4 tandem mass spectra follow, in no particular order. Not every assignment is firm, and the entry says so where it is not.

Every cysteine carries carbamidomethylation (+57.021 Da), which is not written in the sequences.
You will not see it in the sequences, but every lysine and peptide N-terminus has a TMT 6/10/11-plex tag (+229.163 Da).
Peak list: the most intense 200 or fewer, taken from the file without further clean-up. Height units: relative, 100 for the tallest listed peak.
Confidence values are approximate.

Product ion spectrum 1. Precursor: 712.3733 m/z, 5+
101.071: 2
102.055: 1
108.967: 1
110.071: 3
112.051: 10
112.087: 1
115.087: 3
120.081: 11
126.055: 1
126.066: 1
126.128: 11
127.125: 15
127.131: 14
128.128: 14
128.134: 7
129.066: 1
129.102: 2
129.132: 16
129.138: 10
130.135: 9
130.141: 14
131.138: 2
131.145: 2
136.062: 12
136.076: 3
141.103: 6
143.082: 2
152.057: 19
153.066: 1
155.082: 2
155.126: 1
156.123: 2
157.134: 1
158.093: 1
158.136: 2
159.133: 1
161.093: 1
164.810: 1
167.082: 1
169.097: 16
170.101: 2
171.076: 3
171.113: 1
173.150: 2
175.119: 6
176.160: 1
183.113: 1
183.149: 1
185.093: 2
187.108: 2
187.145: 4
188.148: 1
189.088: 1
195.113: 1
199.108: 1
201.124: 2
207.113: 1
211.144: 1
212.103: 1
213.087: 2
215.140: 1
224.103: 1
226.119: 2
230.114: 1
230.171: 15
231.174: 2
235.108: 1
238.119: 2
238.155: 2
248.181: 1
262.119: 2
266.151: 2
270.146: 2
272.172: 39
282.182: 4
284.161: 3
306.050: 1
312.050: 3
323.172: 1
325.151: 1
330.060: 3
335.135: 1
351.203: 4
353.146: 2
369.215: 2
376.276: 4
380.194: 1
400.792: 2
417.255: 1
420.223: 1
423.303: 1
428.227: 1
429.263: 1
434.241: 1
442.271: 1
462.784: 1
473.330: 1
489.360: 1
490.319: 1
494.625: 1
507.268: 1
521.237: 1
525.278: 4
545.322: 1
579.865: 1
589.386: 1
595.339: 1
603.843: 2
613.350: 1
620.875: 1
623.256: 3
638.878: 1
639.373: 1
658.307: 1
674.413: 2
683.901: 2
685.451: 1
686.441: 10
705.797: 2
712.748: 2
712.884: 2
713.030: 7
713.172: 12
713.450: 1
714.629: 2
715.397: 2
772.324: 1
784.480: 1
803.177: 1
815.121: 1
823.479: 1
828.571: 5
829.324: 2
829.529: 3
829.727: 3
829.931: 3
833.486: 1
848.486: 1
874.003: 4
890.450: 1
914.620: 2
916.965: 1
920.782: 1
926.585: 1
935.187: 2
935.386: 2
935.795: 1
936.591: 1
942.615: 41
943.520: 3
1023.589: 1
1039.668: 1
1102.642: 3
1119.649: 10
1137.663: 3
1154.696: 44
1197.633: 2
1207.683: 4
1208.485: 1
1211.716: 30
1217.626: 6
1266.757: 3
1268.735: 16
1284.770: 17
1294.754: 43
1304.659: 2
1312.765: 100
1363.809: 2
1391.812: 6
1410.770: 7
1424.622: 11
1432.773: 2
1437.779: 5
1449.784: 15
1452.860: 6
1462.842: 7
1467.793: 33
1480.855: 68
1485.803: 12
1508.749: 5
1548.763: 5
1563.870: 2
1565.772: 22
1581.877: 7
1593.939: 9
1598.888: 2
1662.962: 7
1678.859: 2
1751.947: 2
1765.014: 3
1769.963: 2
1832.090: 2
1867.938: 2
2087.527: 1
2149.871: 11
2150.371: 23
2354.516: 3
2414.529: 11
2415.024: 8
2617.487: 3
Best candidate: AKGLNPDGTPALSTLGGFS[Phospho]PASKPSS[Phospho]PR
Chance of being right: 75%
Also possible: AKGLNPDGTPALSTLGGFSPAS[Phospho]KPSS[Phospho]PR [10%]; AKGLNPDGTPALSTLGGFS[Phospho]PASKPS[Phospho]SPR [5%]
The fragments leave the site open.
Protein: Cyclin-L1 (CCNL1, Q9UK58) | Protein's organism: Homo sapiens | Precursor neutral mass: 3556.830 Da
What each peak is (best match):
y(1)	175.119
y(2)	272.172
y(5)	623.256
b(4)	828.571
b(5)	942.615
b(6)	1039.668
b(7)	1154.696
b(8)	1211.716
b(9)	1312.765
b(11)	1480.855
b(12)	1593.939
y(1)-NH3	158.093
y(4)-H3PO4	428.227
y(5)-H3PO4	525.278
y(9)-H2O	1217.626
y(10)-H3PO4	1304.659
y(12)-H3PO4	1508.749
y(13)-H3PO4	1565.772
y(14)-H3PO4	1678.859
y(15)-H3PO4^2	890.450
b(7)-NH3	1137.663
b(9)-H2O	1294.754
b(10)-H2O	1391.812
b(11)-H2O	1462.842
b(13)-H2O	1662.962
a(5)	914.620
a(9)	1284.770
a(11)	1452.860
internal PA-CO	141.103
internal ST-CO	161.093
internal PS-H2O	167.082
internal PA	169.097
internal ST-H2O	171.076
internal GL	171.113
internal LS-H2O	183.113
internal PS	185.093
internal TL-CO	187.145
internal ST	189.088
internal TP	199.108
internal LS	201.124
internal NP	212.103
internal PD	213.087
internal TL	215.140
internal GGF	262.119
internal TPA	270.146
internal PAL	282.182
internal PALS	369.215
imm R-NH3	112.087
imm F	120.081
cleaved tag	230.171
reporter ion	126.128
reporter ion	127.125
reporter ion	127.131
reporter ion	128.128
reporter ion	128.134
reporter ion	129.132
reporter ion	129.138
reporter ion	130.135
reporter ion	130.141
reporter ion	131.138
reporter ion	131.145
internal PA iso1	170.101
internal TL-CO iso1	188.148
cleaved tag iso1	231.174

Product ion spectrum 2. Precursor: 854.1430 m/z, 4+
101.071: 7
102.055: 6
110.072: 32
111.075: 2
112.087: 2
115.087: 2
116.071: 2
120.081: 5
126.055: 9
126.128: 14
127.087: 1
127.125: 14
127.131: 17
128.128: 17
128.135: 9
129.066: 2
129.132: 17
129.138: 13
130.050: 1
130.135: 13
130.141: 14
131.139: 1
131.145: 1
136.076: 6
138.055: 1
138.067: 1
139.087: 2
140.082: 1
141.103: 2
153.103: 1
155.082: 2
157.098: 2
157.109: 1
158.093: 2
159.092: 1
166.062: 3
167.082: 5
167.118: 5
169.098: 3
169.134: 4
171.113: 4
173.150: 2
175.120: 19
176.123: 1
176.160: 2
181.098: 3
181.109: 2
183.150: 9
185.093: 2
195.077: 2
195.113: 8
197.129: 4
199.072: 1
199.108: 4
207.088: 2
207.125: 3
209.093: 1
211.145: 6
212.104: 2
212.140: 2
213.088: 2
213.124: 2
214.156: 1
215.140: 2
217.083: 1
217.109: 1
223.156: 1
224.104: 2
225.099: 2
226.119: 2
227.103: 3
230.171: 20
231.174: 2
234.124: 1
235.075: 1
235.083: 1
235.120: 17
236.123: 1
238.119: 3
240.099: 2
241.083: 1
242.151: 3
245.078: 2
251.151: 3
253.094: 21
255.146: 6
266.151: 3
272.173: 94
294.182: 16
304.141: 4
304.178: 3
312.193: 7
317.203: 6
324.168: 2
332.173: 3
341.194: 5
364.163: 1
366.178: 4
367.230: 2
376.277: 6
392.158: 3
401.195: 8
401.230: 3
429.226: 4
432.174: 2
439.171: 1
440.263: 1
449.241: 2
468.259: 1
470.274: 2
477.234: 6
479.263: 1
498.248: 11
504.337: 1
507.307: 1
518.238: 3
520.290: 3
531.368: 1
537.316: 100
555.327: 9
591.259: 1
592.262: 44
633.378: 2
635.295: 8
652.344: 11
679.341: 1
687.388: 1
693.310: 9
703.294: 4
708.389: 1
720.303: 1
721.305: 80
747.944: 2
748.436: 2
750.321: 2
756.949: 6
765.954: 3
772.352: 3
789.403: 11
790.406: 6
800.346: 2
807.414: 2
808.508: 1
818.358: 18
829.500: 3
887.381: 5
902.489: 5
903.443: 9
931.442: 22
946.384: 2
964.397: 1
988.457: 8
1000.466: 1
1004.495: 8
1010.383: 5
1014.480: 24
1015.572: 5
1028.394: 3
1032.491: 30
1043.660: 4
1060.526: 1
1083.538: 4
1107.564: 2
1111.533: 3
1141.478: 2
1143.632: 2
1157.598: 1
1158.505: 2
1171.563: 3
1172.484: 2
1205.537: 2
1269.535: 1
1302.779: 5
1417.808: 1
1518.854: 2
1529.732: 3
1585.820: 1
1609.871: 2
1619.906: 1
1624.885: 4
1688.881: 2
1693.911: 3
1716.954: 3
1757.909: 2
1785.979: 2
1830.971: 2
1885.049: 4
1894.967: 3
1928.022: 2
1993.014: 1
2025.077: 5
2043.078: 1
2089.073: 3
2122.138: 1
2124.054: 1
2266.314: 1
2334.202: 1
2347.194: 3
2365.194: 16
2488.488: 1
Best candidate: SCDEPLTPPPHS[Phospho]PTSM[Oxidation]LQLIHDPVS[Phospho]PR
Chance of being right: 95%
Also possible: none
Protein: Lysine-specific demethylase 2A (KDM2A, Q9Y2K7) | Protein's organism: Homo sapiens | Precursor neutral mass: 3412.543 Da | Order not fixed by the main ion series: P8-L19, P23-V24
What each peak is:
y(1)	175.120
y(2)	272.173
y(3)	439.171
y(5)	635.295
y(6)	750.321
y(7)	887.381
y(8)	1000.466
b(1)	317.203
b(2)	477.234
b(3)	592.262
b(4)	721.305
b(5)	818.358
b(6)	931.442
b(7)	1032.491
y(1)-H2O	157.109
y(1)-NH3	158.093
y(2)-NH3	255.146
y(3)-H3PO4	341.194
y(4)-H3PO4	440.263
y(5)-H3PO4	537.316
y(6)-H3PO4	652.344
y(7)-H3PO4	789.403
y(8)-H3PO4	902.489
y(9)-H3PO4	1015.572
y(10)-H3PO4	1143.632
y(15)-H3PO4	1688.881
b(4)-H2O	703.294
b(5)-H2O	800.346
b(7)-H2O	1014.480
b(8)-H2O	1111.533
b(12)-H3PO4	1529.732
a(2)	449.241
a(4)	693.310
a(6)	903.443
a(7)	1004.495
internal PP-CO	167.118
internal PV-CO	169.134
internal TP-CO	171.113
internal TP-H2O	181.098
internal PL-CO	183.150
internal DP-CO	185.093
internal PP	195.113
internal PV	197.129
internal TP	199.108
internal PH-CO	207.125
internal EP-H2O	209.093
internal PL	211.145
internal DP	213.088
internal LQ-CO	214.156
internal LT	215.140
internal DE-CO	217.083
internal IH-CO	223.156
internal HD-CO	225.099
internal EP	227.103
internal SM[Oxidation]	235.075
internal PH	235.120
internal LQ	242.151
internal DE	245.078
internal IH	251.151
internal HD	253.094
internal PLT-H2O	294.182
internal PLT	312.193
internal PPH	332.173
internal IHD	366.178
internal PPPH	429.226
internal LIHD	479.263
imm Q	101.071
imm E	102.055
imm H	110.072
imm R-NH3	112.087
cleaved tag	230.171
reporter ion	126.128
reporter ion	127.125
reporter ion	127.131
reporter ion	128.128
reporter ion	128.135
reporter ion	129.132
reporter ion	129.138
reporter ion	130.135
reporter ion	130.141
reporter ion	131.139
reporter ion	131.145
imm H iso1	111.075
y(1) iso1	176.123
cleaved tag iso1	231.174
internal PH iso1	236.123
y(7)-H3PO4 iso1	790.406

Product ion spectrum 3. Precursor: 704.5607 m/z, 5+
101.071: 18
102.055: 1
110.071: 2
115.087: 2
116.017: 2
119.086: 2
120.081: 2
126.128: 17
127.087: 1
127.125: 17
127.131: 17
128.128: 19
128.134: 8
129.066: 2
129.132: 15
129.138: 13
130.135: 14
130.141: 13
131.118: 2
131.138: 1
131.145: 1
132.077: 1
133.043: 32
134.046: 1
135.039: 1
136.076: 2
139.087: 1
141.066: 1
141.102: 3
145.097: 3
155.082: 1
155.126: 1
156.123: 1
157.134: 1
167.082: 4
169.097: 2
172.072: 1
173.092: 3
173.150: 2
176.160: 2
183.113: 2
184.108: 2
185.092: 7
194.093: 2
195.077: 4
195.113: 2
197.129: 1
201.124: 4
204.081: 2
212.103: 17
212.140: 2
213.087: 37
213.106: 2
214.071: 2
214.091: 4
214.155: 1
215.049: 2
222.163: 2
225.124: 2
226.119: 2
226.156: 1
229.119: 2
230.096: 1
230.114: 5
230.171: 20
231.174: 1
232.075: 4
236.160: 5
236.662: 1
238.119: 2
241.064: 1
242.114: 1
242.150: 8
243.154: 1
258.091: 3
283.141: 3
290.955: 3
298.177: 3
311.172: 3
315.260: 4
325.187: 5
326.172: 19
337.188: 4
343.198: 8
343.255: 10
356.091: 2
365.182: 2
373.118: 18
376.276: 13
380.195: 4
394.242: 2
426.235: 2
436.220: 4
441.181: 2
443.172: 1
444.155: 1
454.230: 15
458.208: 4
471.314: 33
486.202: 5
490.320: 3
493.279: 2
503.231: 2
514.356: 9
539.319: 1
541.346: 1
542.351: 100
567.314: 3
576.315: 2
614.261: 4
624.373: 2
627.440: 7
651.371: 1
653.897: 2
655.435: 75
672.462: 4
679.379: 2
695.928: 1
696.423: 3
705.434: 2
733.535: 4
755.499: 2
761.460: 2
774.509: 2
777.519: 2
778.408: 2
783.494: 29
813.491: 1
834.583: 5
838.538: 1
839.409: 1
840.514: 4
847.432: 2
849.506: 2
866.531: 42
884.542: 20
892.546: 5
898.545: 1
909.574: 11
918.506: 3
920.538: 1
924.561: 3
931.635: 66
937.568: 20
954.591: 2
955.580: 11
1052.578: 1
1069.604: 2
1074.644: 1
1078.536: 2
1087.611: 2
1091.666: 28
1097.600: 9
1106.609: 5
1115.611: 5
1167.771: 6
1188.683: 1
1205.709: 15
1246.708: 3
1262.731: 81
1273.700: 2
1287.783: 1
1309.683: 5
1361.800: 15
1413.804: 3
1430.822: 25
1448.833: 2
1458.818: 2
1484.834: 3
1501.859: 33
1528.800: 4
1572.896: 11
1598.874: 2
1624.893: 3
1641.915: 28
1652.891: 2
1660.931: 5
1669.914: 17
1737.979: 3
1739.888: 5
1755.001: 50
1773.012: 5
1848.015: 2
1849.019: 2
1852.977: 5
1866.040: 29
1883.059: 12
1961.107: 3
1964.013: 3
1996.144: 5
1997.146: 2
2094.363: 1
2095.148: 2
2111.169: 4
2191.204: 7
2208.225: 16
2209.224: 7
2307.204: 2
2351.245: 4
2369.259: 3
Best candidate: IQALQTACPDLQLS[Phospho]AAS[Phospho]VGNCPTKK
Chance of being right: 99%
Also possible: none
Protein: Pericentriolar material 1 protein (PCM1, Q15154) | Protein's organism: Homo sapiens | Precursor neutral mass: 3517.767 Da | Order not fixed by the main ion series: P9-A16
What each peak is:
y(1)	376.276
y(2)	733.535
y(3)	834.583
y(4)	931.635
y(5)	1091.666
y(6)	1205.709
y(7)	1262.731
y(8)	1361.800
y(9)	1528.800
b(1)	343.255
b(2)	471.314
b(3)	542.351
b(4)	655.435
b(5)	783.494
b(6)	884.542
b(7)	955.580
b(8)	1115.611
y(5)-NH3	1074.644
y(6)-NH3	1188.683
y(9)-H3PO4	1430.822
y(10)-H3PO4	1501.859
y(11)-H3PO4	1572.896
y(12)-H3PO4	1739.888
y(13)-H3PO4	1852.977
b(6)-H2O	866.531
b(7)-H2O	937.568
b(8)-H2O	1097.600
b(10)-H2O	1309.683
a(1)	315.260
a(3)	514.356
a(4)	627.440
a(5)	755.499
a(8)	1087.611
internal TA-CO	145.097
internal TA-H2O	155.082
internal GN	172.072
internal TA	173.092
internal PD-CO	185.092
internal DL-CO	201.124
internal AC-CO	204.081
internal QT-H2O	212.103
internal PD	213.087
internal LQ-CO	214.155
internal DL	229.119
internal CP-CO	230.096
internal QT	230.114
internal AC	232.075
internal LQ	242.150
internal CP	258.091
internal LQT-H2O	325.187
internal PDL	326.172
internal LQT	343.198
internal CPD	373.118
internal ACPD	444.155
internal PDLQ	454.230
internal CPDL	486.202
internal PDLQL	567.314
imm Q	101.071
imm C(cam)	133.043
cleaved tag	230.171
reporter ion	126.128
reporter ion	127.125
reporter ion	127.131
reporter ion	128.128
reporter ion	128.134
reporter ion	129.132
reporter ion	129.138
reporter ion	130.135
reporter ion	130.141
reporter ion	131.138
reporter ion	131.145
imm C(cam) iso1	134.046
internal QT-H2O iso1	213.106
internal PD iso1	214.091
cleaved tag iso1	231.174
internal LQ iso1	243.154

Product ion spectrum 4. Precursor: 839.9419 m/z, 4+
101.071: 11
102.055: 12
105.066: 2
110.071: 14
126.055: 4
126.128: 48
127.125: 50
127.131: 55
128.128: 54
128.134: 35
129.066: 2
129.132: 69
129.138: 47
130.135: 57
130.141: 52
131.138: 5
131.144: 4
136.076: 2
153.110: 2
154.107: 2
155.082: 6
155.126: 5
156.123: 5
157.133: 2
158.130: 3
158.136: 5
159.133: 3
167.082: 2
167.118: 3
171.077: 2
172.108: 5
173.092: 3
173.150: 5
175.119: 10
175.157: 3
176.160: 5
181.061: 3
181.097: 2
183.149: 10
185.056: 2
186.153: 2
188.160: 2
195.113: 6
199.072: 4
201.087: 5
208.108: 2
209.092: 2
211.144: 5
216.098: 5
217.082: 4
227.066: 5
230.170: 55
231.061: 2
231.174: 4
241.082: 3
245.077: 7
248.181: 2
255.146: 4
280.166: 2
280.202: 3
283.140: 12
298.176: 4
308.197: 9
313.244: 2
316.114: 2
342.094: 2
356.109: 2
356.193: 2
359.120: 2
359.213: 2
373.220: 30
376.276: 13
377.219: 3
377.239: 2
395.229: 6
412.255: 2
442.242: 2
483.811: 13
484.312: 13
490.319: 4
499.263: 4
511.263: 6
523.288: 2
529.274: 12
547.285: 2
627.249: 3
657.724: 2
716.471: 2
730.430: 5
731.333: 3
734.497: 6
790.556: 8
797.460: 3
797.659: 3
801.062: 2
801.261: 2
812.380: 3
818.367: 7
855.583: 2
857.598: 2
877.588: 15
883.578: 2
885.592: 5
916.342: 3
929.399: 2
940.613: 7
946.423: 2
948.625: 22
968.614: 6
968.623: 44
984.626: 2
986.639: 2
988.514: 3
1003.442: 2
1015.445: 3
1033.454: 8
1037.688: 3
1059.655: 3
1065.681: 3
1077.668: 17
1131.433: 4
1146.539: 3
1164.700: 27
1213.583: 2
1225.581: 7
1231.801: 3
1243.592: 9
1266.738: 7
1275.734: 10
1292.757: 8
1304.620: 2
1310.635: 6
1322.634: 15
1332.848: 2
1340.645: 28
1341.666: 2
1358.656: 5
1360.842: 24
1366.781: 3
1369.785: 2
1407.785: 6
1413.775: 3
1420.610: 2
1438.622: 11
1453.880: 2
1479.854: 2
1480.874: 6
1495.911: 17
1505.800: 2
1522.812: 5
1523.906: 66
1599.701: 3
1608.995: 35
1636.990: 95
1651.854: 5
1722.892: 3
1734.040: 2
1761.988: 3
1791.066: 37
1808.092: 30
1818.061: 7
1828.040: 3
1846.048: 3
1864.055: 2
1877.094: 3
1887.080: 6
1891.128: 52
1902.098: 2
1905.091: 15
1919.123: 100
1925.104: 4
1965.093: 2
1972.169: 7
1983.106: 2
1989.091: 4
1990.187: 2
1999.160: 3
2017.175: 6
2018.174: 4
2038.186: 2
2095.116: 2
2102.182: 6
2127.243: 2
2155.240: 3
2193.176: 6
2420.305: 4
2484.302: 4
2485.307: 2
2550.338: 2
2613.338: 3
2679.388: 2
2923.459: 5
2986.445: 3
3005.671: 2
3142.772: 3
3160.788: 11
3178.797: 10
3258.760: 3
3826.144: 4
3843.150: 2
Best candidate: EKTGKEYIPGQPPLSQSSDSS[Phospho]PTR
Chance of being right: 65%
Also possible: EKTGKEYIPGQPPLSQSSDS[Phospho]SPTR [25%]
The fragments leave the site open.
Protein: Bifunctional glutamate/proline--tRNA ligase (EPRS1, P07814) | Protein's organism: Homo sapiens | Precursor neutral mass: 3355.738 Da
What each peak is (best match):
y(1)	175.119
y(3)	373.220
y(5)	627.249
y(8)	916.342
y(10)	1131.433
y(13)	1438.622
b(1)	359.213
b(2)	716.471
b(5)	1231.801
b(6)	1360.842
b(7)	1523.906
b(8)	1636.990
b(9)	1734.040
b(10)	1791.066
b(11)	1919.123
y(3)-NH3	356.193
y(4)-H3PO4	442.242
y(5)-H3PO4	529.274
y(7)-H3PO4	731.333
y(8)-H3PO4	818.367
y(9)-H3PO4	946.423
y(10)-H3PO4	1033.454
y(11)-H3PO4	1146.539
y(12)-H3PO4	1243.592
y(13)-H3PO4	1340.645
y(13)-H2O	1420.610
b(11)-NH3	1902.098
b(12)-NH3	1999.160
a(6)	1332.848
a(7)	1495.911
a(8)	1608.995
a(11)	1891.128
internal PLS-H2O	280.166
internal PGQ	283.140
internal PLS	298.176
internal PPL	308.197
internal PPLS	395.229
internal PPLSQ	523.288
imm Q	101.071
imm E	102.055
imm Y	136.076
cleaved tag	230.170
reporter ion	126.128
reporter ion	127.125
reporter ion	127.131
reporter ion	128.128
reporter ion	128.134
reporter ion	129.132
reporter ion	129.138
reporter ion	130.135
reporter ion	130.141
reporter ion	131.138
reporter ion	131.144
cleaved tag iso1	231.174

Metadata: Taxonomy: Homo sapiens. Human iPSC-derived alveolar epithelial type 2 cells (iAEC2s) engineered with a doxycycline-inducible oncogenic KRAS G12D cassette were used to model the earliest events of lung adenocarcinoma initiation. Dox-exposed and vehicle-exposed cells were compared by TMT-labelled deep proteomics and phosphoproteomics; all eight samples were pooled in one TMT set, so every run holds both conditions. Protein digestion was performed with trypsin. Acquisition instrument: Q Exactive HF-X. Fragment peaks have been charge-reduced to 1+ wherever their charge could be determined.